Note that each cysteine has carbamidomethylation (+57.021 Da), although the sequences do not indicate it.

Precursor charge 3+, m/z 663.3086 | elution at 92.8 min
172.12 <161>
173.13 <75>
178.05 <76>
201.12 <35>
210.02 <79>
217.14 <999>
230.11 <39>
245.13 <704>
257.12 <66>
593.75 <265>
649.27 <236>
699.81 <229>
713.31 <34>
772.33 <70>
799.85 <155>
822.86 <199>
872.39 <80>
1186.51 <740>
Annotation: 1186.51: y9; 593.75: y9++; 772.33: y12++; 822.86: y13++; 872.39: y14++; 245.13: b2; 649.27: y10-NH3++; 713.31: y11-NH3++; 217.14: a2; 173.13: int(VT-CO); 201.12: int(VT); 230.11: int(TQ); 257.12: int(QQ)
Plausible peptides:
1) MLVTTQQPTCEHNWSR | 90%
Modified residues: only the fixed ones
Chemical formula: C83H130N26O27S2
Bonds covered: 4 of 15
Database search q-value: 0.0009
Source protein: Spermidine/putrescine import ATP-binding protein PotA (spuF, Q88CK1)
Protein positions: 306-321
Precursor neutral mass: 1986.904 Da

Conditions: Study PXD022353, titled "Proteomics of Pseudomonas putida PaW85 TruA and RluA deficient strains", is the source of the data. organism=Pseudomonas putida KT2440. The sample: strain: PaW85 (KT2440 isogenic); material: whole cells; genotype: wild type; medium: M9 glucose + casamino acids; time: mid-log phase. Digested with trypsin. Mass spectrometer used: LTQ Orbitrap XL.